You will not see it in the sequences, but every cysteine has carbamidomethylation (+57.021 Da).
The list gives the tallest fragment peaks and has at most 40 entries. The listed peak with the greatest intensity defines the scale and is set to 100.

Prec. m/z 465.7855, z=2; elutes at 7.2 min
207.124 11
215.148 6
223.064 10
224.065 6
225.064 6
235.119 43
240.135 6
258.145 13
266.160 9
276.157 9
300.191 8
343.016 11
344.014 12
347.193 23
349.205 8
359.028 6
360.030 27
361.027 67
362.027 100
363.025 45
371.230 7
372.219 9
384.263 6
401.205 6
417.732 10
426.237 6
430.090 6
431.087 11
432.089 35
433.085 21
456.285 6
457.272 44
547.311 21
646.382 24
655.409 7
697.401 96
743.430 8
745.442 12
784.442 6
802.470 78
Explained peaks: y2 +EK 276.16, y3 +A 347.19, y4 +K(+72.02) 547.31, y5 +V 646.38, y6 +V 745.44, y7 +G 802.47, b4 384.26, b6 +K(+72.02)A 655.41, y2-H2O 258.15, prec-NH3^2+ 457.27, VK(+72.02)A internal 371.23, K(+72.02)AE internal 401.21, GVVK(+72.02) internal 456.29
Hits: {"KGVVK(+72.02)AEK": "75%"}

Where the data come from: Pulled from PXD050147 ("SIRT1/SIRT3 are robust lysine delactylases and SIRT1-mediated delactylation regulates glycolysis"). The specimen is from Homo sapiens. Conditions of this sample: strain: HepG2; material: cells; health: hepatoblastoma; genotype: SIRT1 knockout; extract: lysine lactylation peptide enrichment (pan anti-Kla). Digestion of the proteins employed trypsin. Spectra were acquired by HCD fragmentation; the instrument was Q Exactive HF.